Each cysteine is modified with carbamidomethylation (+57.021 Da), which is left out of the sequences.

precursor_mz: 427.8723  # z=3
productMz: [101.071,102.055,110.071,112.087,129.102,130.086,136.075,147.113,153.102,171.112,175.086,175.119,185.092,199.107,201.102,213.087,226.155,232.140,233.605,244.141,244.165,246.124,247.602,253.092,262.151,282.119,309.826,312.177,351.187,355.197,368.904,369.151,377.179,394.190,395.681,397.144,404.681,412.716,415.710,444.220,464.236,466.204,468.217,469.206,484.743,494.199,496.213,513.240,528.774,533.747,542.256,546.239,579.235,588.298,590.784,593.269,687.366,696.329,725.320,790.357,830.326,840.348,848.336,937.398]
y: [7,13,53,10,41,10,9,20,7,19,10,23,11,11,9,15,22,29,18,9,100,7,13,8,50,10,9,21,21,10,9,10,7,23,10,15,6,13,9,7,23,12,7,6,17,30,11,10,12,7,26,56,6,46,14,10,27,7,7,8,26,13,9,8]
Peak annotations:
- 147.11: y1
- 244.17: y2
- 588.30: y5
- 687.37: y6
- 412.72: y7++
- 484.74: y9++
- 542.26: y10++
- 590.78: y11++
- 394.19: y11+++
- 199.11: b2
- 129.10: y1-H2O
- 130.09: y1-NH3
- 226.16: y2-H2O
- 355.20: y3-H2O
- 533.75: y10-NH3++
- 171.11: a2
- 282.12: internal SGH
- 397.14: internal DSGH
- 494.20: internal PDSGH
- 593.27: internal PDSGHV
- 101.07: imm Q
- 102.06: imm E
- 110.07: imm H
Assignment: TPDSGHVSQEPK (confidence 99%)
Modifications: none | Formula: C53H84N16O21 | Mass error: -3.6 ppm | Matched intensity: 49% | Cleavages seen: 8 of 11 | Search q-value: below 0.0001 | Order not fixed by the main ion series: S4-G5, S8-E10

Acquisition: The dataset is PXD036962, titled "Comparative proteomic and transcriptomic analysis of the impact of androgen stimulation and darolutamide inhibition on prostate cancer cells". Sample species: Homo sapiens. Conditions of this sample: strain: VCaP; material: prostate cancer cell line. The digestion used trypsin. Instrument and fragmentation method: Q Exactive Plus, HCD.